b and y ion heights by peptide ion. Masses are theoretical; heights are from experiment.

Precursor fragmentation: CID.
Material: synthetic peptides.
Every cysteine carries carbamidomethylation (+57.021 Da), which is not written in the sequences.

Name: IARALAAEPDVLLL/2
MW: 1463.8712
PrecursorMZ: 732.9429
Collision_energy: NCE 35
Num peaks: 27
245.19 5 y2
341.23 2 b3
358.27 3 y3
398.74 2 b8++
412.27 2 b4
457.34 3 y4
504.78 5 b10++
525.35 5 b5
554.31 24 b11++
572.37 2 y5
596.39 23 b6
610.85 96 b12++
640.88 22 y12++
667.42 85 b7
669.42 28 y6
676.40 100 y13++
796.47 35 b8
798.46 11 y7
869.50 8 y8
893.52 2 b9
940.53 3 y9
1008.55 9 b10
1107.62 15 b11
1124.66 1 y11
1220.70 22 b12
1333.78 1 b13
1351.79 1 y13

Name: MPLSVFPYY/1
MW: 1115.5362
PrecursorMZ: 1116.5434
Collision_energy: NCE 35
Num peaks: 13
342.18 6 b3
345.14 4 y2
429.22 3 b4
442.20 26 y3
528.29 14 b5
589.27 81 y4
675.35 100 b6
688.33 1 y5
772.41 5 b7
775.37 3 y6
888.45 3 y7
935.47 27 b8
985.50 4 y8

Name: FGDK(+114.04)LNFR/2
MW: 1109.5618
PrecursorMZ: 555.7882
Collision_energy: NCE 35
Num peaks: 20
175.12 10 y1
205.10 8 b2
275.16 1 y4++
320.12 14 b3
322.19 43 y2
338.18 3 b5++
395.20 1 b6++
396.23 31 y5++
436.23 100 y3
453.74 48 y6++
468.73 6 b7++
482.25 45 y7++
549.31 71 y4
562.26 10 b4
675.35 54 b5
789.39 16 b6
791.45 31 y5
906.48 18 y6
936.46 14 b7
963.50 17 y7

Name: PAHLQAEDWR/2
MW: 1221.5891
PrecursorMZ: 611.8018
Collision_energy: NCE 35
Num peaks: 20
175.12 2 y1
306.16 6 b3
338.66 2 y5++
361.20 100 y2
402.69 1 y6++
419.24 6 b4
476.23 5 y3
524.75 1 b9++
527.76 43 y8++
547.30 10 b5
563.28 6 y9++
605.27 6 y4
618.34 3 b6
676.30 12 y5
747.38 5 b7
804.36 19 y6
862.41 100 b8
917.45 15 y7
1048.48 5 b9
1054.51 2 y8

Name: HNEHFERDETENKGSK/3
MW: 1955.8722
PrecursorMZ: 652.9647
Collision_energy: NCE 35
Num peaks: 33
234.14 4 y2
252.11 13 b2
291.17 9 y3
381.15 6 b3
382.20 2 y7++
419.26 1 y4
446.72 1 y8++
475.71 4 b7++
518.21 4 b4
533.30 23 y5
582.29 10 y10++
597.75 16 b9++
646.81 100 y11++
648.27 3 b10++
662.35 1 y6
665.28 2 b5
712.79 13 b11++
720.34 12 y12++
763.39 9 y7
769.82 14 b12++
788.87 42 y13++
794.32 8 b6
833.86 31 b13++
853.39 66 y14++
862.37 9 b14++
892.44 10 y8
905.89 19 b15++
910.41 86 y15++
1007.46 3 y9
1065.45 2 b8
1163.57 1 y10
1194.49 2 b9
1424.58 1 b11

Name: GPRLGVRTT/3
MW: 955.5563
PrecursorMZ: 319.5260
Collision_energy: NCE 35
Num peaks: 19
120.07 12 y1
155.08 6 b2
156.09 5 b3++
212.64 8 b4++
221.11 6 y2
238.65 14 y4++
241.15 16 b5++
267.16 12 y5++
290.68 32 b6++
311.18 18 b3
368.73 32 b7++
377.21 100 y3
401.75 75 y7++
419.26 57 b8++
424.27 16 b4
450.27 18 y8++
476.28 38 y4
481.29 17 b5
533.30 32 y5

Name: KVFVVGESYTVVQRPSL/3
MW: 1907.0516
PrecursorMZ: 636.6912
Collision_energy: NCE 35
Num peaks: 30
300.68 1 y5++
316.19 16 y3
350.21 5 y6++
399.75 3 y7++
450.27 4 y8++
472.29 20 y4
474.31 6 b4
505.27 3 b9++
531.80 4 y9++
555.80 4 b10++
573.38 7 b5
575.32 2 y10++
600.35 31 y5
605.33 25 b11++
654.86 15 b12++
668.35 1 y12++
699.41 36 y6
717.88 3 y13++
718.89 23 b13++
759.44 3 b7
796.94 100 b14++
798.48 25 y7
845.47 3 b15++
846.47 2 b8
888.99 8 b16++
890.49 3 y16++
899.53 4 y8
1009.54 2 b9
1110.58 3 b10
1209.65 4 b11

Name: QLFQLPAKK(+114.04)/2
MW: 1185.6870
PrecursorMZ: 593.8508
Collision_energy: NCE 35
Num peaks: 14
242.15 4 b2
261.16 9 y1
389.22 17 b3
460.29 3 y3
473.28 5 y7++
517.28 5 b4
529.82 3 y8++
557.34 100 y4
630.36 15 b5
670.42 22 y5
727.41 1 b6
798.45 11 b7
926.55 5 b8
945.55 16 y7